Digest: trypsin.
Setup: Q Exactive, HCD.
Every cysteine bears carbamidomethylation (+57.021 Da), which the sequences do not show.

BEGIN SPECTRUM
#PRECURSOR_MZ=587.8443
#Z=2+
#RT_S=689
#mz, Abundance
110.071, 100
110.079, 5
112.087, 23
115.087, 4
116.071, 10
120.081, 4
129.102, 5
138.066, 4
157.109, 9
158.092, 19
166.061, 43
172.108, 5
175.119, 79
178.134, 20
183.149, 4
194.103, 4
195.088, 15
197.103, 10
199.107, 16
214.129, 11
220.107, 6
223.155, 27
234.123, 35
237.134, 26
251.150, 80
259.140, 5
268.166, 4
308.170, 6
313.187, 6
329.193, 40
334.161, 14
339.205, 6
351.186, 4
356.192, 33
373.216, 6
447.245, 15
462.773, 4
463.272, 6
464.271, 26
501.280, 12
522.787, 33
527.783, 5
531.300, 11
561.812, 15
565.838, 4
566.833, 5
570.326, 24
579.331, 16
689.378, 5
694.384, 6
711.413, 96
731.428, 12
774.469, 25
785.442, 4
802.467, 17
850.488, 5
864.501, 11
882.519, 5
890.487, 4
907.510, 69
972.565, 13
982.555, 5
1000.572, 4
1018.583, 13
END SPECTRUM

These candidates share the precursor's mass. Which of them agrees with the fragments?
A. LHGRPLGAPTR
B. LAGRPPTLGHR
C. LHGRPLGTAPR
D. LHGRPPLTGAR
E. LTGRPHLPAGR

Option A. Matching the b and y ions to the spectrum gives 12 for A, 3 for B, 10 for C, 8 for D and 3 for E.

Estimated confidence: 99%
Assignments:
  110.07 imm H
  112.09 imm R-NH3
  157.11 y1-H2O+
  158.09 y1-NH3+
  175.12 y1+
  195.09 int. HG
  199.11 int. PT
  214.13 int. GR
  223.16 a2+
  251.15 b2+
  259.14 y2-NH3+
  268.17 int. PLG
  308.17 b3+
  329.19 b6-NH3++
  351.19 int. HGR
  356.19 y3-NH3+
  373.22 y3+
  447.25 b4-NH3+
  462.77 y9++
  464.27 b4+
  501.28 y5+
  522.79 y10-NH3++
  531.30 y10++
  579.33 prec-NH3++
  694.38 y7-NH3+
  711.41 y7+
  731.43 b7+
  774.47 a8+
  785.44 b8-NH3+
  802.47 b8+
  850.49 y8-NH3+
  907.51 y9-NH3+
  972.57 a10+
  982.56 b10-H2O+
  1000.57 b10+